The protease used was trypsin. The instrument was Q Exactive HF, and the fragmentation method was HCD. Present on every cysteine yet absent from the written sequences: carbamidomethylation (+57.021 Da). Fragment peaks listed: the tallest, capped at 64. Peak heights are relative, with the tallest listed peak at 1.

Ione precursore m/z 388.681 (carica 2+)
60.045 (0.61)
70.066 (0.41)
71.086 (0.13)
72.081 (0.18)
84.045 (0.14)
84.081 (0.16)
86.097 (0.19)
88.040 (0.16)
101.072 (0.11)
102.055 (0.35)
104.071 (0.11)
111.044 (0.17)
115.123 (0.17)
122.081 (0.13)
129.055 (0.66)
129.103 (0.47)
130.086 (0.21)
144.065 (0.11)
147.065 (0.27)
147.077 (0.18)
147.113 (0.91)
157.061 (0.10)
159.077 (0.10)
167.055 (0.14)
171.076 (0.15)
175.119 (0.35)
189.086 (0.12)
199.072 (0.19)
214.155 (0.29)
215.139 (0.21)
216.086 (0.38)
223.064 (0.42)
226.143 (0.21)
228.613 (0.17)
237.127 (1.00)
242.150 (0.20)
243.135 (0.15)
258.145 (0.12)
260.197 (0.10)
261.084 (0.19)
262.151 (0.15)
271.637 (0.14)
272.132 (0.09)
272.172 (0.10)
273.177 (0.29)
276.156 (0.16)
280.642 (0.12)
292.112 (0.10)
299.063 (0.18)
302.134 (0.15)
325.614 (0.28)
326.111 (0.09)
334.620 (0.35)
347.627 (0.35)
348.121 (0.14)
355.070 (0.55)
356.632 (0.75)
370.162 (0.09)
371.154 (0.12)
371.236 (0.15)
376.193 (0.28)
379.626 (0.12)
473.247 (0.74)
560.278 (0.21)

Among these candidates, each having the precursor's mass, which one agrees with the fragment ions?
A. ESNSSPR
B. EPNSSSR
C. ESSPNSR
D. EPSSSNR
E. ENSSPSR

Answer: C
Matches (b and y ions) = 4 for A, 2 for B, 7 for C, 2 for D and 2 for E.

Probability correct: 0.98
Peak labels: 60.045 is imm(S); 70.066 is imm(P); 84.045 is imm(E-H2O); 102.055 is a_1; 175.119 is y_1; 189.086 is a_2; 199.072 is b_2-H2O; 228.613 is y_4-NH3++; 237.127 is y_4++; 262.151 is y_2; 271.637 is y_5-H2O++; 272.132 is y_5-NH3++; 280.642 is y_5++; 376.193 is y_3; 473.247 is y_4; 560.278 is y_5